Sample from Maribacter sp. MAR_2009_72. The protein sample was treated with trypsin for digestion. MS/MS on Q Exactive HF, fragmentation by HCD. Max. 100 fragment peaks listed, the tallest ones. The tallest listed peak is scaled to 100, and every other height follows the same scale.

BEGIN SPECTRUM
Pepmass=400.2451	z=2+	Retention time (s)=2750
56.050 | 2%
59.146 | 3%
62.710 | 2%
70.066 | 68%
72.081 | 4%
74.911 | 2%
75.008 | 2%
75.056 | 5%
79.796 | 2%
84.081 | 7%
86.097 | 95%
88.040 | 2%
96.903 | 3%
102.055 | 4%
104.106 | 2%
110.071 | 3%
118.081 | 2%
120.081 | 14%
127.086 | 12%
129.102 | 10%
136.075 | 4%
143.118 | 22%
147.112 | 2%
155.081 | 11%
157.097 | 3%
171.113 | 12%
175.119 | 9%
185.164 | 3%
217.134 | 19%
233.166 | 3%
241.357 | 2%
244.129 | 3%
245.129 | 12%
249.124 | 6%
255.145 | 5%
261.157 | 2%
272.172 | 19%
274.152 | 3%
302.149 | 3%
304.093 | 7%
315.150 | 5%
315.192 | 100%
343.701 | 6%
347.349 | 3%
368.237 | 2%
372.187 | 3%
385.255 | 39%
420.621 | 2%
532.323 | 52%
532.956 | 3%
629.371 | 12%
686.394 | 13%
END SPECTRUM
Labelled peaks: 315.192 (y5++); 86.097 (imm. L/I); 70.066 (imm. P); 532.323 (y4); 385.255 (y3); 143.118 (a2); 272.172 (y2); 217.134 (internal PF-CO); 120.081 (imm. F); 686.394 (y6); 127.086 (internal GP-CO); 171.113 (b2); 245.129 (internal PF); 629.371 (y5); 155.081 (internal GP); 175.119 (y1); 343.701 (y6++); 255.145 (y2-NH3); 233.166 (internal FI-CO); 302.149 (internal GPF); 261.157 (internal FI)
Possible identities: {"LGPFIPR": 0.50, "LGPFLPR": 0.50}
Leucine and isoleucine cannot be told apart here.